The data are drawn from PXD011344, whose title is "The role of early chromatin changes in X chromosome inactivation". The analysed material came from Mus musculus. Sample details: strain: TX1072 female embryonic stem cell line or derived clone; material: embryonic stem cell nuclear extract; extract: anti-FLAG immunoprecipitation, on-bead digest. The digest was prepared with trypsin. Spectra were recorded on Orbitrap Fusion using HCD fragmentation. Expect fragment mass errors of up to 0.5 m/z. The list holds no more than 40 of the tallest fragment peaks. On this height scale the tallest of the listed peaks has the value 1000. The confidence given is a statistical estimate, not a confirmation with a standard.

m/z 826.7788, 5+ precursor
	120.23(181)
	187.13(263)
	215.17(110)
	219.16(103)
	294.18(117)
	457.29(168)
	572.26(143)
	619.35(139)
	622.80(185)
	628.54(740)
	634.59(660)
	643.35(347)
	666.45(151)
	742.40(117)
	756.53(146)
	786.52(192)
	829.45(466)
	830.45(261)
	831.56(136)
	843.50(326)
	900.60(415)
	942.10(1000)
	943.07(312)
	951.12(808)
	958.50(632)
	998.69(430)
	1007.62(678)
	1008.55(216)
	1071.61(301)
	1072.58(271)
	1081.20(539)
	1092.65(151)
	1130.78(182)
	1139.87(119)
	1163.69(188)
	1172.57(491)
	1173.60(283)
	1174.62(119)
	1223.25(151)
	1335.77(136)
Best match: DQGSRHDSEQDNSDNNTIFVQGLGENVTIESVADYFK selected as M+1
Reliability: 0.75
Measured neutral mass: 4128.858 Da (M+1 peak)
Peak annotations: F immonium (120.23), y_2 (294.18), y_3 (457.29), y_4 (572.26), b_11^2 (628.54), y_5 (643.35), y_6 (742.40), b_14^2 or y_14^2 (786.52), y_7 (829.45), y_7 isotope (830.45), b_15^2 (843.50), b_16^2 (900.60), b_17^2 (951.12), y_8 (958.50), b_18-18^2 (998.69), b_18^2 (1007.62), y_9 (1071.61), b_19^2 (1081.20), b_20^2 (1130.78), y_10 (1172.57), y_10 isotope (1173.60), b_22^2 (1223.25)